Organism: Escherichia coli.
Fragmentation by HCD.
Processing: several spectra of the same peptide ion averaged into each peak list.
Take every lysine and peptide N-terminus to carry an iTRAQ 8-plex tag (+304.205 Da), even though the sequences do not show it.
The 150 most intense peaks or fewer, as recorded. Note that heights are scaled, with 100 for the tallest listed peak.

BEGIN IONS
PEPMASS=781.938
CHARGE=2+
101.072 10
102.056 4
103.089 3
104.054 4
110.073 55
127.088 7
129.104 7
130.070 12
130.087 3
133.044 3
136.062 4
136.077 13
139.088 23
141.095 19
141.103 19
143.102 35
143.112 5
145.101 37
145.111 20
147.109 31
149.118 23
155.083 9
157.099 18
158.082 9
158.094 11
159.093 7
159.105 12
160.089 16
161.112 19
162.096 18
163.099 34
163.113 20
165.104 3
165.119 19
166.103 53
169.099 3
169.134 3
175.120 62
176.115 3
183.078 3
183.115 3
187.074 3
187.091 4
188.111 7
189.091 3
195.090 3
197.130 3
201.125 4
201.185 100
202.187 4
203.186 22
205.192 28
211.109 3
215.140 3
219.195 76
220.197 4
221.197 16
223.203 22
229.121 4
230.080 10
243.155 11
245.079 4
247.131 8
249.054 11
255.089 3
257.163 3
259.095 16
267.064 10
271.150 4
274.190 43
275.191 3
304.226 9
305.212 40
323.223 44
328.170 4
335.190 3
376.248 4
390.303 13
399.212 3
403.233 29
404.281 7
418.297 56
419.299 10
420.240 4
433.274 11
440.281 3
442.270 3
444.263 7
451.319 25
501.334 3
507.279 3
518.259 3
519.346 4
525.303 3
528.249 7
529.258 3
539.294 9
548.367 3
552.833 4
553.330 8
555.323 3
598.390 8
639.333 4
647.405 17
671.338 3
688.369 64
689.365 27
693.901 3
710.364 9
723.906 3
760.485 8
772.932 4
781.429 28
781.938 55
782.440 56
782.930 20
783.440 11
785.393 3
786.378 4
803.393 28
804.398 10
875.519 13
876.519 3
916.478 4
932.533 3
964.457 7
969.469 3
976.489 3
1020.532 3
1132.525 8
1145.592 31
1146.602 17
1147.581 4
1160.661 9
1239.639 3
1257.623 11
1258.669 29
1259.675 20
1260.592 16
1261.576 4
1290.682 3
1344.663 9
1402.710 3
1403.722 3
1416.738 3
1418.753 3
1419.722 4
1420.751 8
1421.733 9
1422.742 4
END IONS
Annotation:
mz,ion
175.12,y1 +R
274.19,y2 +V
403.23,y3 +E
518.26,y4 +D
688.37,y6 +GI
803.39,y7 +N[+0.9840]
916.48,y8 +I
1145.59,y10 +TQ
418.30,b1 +I
519.35,b2 +T
647.41,b3 +Q
760.49,b4 +I
875.52,b5 +N[+0.9840]
932.53,b6 +G
1160.66,b8 +ID
158.09,y1-NH3
257.16,y2-NH3
671.34,y6-NH3
785.39,y7-H2O
786.38,y7-NH3
501.33,b2-H2O
390.30,a1
772.93,prec-H2O^2
781.94,prec^2
101.07,immonium Q
102.06,immonium E
305.21,whole tag
275.19,y2 iso1
419.30,b1 iso1
689.37,y6 iso1
782.44,prec^2 iso1
782.93,prec^2 iso2
783.44,prec^2 iso3
804.40,y7 iso1
876.52,b5 iso1
1146.60,y10 iso1
Top candidate: ITQIN[+0.9840]GIDEVR (0.99)
Elemental formula: C60[13C]7H115N18[15N]O23
Theoretical neutral mass: 1561.8618 Da
Backbone bonds with an ion: 10 of 10
Source protein: Cell division protein FtsX (ftsX, P0AC30)
Protein positions: 195-205
Organism: Escherichia coli
Stretches of unproven order: none